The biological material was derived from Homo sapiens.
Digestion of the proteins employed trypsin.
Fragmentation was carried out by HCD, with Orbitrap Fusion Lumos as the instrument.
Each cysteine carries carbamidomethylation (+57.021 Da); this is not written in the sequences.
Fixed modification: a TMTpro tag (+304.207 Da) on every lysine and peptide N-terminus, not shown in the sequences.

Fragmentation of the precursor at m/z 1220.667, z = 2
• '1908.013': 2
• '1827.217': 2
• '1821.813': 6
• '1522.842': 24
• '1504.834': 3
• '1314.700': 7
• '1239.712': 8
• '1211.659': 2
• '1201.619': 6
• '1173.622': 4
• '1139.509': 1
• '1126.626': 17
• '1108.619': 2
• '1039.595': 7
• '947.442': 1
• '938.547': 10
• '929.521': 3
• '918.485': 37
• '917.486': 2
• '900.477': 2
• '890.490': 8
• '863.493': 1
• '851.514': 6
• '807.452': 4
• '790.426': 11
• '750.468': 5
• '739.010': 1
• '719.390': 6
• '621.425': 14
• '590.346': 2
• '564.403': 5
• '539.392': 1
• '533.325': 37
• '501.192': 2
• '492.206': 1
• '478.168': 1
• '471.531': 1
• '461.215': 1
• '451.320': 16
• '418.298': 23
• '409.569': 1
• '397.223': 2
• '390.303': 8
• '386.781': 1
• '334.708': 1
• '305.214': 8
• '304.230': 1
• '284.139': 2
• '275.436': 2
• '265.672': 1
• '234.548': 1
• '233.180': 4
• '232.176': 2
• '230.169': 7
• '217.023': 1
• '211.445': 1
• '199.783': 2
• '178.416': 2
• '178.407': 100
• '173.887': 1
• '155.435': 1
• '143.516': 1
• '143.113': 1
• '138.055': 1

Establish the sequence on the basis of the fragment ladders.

The precursor at m/z 1220.667, charge 2+, has a neutral mass of 2439.319 Da.

The y series goes from the C-terminus, and its starting value is water plus a proton (19.018):
y1 451.320: +432.302 = K(+304.21)
y2 564.403: +113.083 = L/I
y3 621.425: +57.022 = G
y4 750.468: +129.043 = E
y5 851.514: +101.046 = T
y6 938.547: +87.033 = S
y7 1039.595: +101.048 = T
y8 1126.626: +87.031 = S
y9 1239.712: +113.086 = L/I
y11 1522.842: +283.130 = a gap that could be P + W
y 1908.013: +385.171 = an unassigned stretch
How far from the last y ion to MH+? 532.31 = a gap that could be D + L/I, or E + V, or M + P, after taking off the terminal +304.21

b ions read from the N-terminal end; the starting point is a proton (1.007):
b1 418.298: +417.291 = L/I with the terminal +304.21
b2 533.325: +115.027 = maybe D
b3 590.346: +57.021 = G
b4 719.390: +129.044 = E
b5 790.426: +71.036 = A
b6 918.485: +128.059 = Q
b8 1201.619: +283.134 = a gap that could be P + W
b9 1314.700: +113.081 = L/I

From these steps alone: L(115.027 Da)GEAQ(283.134 Da)LSTSTEGLK. Each L may be isoleucine.

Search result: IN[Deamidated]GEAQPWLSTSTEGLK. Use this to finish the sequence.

N[Deamidated] weighs 115.027, for the gap of 115.027.
PW weighs 283.132, for the gap of 283.134.
Total: 2439.314 Da calculated, 2439.319 Da from the precursor.

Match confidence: 99%
What each peak is:
- 451.320: y1
- 564.403: y2
- 621.425: y3
- 750.468: y4
- 851.514: y5
- 938.547: y6
- 1039.595: y7
- 1126.626: y8
- 1239.712: y9
- 1522.842: y11
- 1908.013: y15
- 418.298: b1
- 533.325: b2
- 590.346: b3
- 719.390: b4
- 790.426: b5
- 918.485: b6
- 1201.619: b8
- 1314.700: b9
- 1108.619: y8-H2O
- 1504.834: y11-H2O
- 917.486: y14-NH3++
- 900.477: b6-H2O
- 390.303: a1
- 890.490: a6
- 1173.622: a8
- 1211.659: precursor-H2O++
- 284.139: internal PW
- 397.223: internal PWL
- 305.214: intact tag